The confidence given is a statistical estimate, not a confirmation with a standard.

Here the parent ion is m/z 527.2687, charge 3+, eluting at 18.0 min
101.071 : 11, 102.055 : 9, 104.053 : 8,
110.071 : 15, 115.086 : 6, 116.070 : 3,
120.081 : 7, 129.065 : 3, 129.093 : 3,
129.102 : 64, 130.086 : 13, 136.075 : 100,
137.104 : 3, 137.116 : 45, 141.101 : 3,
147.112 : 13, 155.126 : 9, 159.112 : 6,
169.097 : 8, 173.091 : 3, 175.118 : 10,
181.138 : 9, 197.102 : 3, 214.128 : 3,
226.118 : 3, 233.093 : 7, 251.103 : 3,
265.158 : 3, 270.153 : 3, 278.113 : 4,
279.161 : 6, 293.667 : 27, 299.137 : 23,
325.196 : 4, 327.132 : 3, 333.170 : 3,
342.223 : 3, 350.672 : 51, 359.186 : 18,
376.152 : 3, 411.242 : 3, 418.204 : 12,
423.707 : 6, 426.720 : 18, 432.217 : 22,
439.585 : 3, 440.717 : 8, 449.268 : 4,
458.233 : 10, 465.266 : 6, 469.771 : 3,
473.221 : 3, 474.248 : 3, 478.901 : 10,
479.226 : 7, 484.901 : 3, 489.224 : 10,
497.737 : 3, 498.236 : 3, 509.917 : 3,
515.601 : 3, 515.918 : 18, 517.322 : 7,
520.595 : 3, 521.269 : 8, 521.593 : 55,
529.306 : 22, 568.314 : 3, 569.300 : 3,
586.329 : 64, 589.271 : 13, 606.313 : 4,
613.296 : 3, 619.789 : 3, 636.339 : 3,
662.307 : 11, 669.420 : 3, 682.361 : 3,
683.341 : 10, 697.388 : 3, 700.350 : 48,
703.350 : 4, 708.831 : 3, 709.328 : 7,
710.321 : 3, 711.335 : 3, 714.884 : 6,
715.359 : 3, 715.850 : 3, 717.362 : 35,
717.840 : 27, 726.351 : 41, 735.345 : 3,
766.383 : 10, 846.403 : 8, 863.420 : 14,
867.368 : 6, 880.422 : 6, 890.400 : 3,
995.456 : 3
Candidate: KGRPYDYNGPREK, 99%
Intensity explained: 58%; Bond coverage: 7 of 12; Protein: Protein disulfide-isomerase A4 (PDIA4, P13667); Taxon: Homo sapiens; Residues whose order the peaks leave open: G2-R3, P4-D6, P10-E12
Explained peaks: {"147.112": "y1", "529.306": "y4", "265.158": "y4^2", "586.329": "y5", "293.667": "y5^2", "432.217": "y7^2", "619.789": "y10^2", "726.351": "y12^2", "342.223": "b3", "717.362": "b6", "359.186": "b6^2", "880.422": "b7", "440.717": "b7^2", "497.737": "b8^2", "129.102": "y1-H2O", "130.086": "y1-NH3", "568.314": "y5-H2O", "569.300": "y5-NH3", "682.361": "y6-H2O", "683.341": "y6-NH3", "846.403": "y7-NH3", "423.707": "y7-NH3^2", "717.840": "y12-NH3^2", "169.097": "b2-NH3", "325.196": "b3-NH3", "350.672": "b6-NH3^2", "489.224": "b8-NH3^2", "708.831": "b12-NH3^2", "521.269": "precursor-H2O^3", "521.593": "precursor-NH3^3", "214.128": "GR internal", "278.113": "YN internal", "102.055": "imm(E)", "136.075": "imm(Y)"}

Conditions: The sample was prepared from Homo sapiens. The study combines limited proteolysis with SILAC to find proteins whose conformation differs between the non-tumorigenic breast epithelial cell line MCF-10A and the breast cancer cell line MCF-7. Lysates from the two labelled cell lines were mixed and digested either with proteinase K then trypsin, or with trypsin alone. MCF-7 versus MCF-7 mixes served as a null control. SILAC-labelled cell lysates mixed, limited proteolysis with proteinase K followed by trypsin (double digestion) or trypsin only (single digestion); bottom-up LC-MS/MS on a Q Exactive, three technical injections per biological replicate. Recorded for this sample: material: cell lysate; method: SILAC, Q Exactive; silac pair: MCF-10A vs MCF-7. The protease here was trypsin. Fragmentation technique: HCD.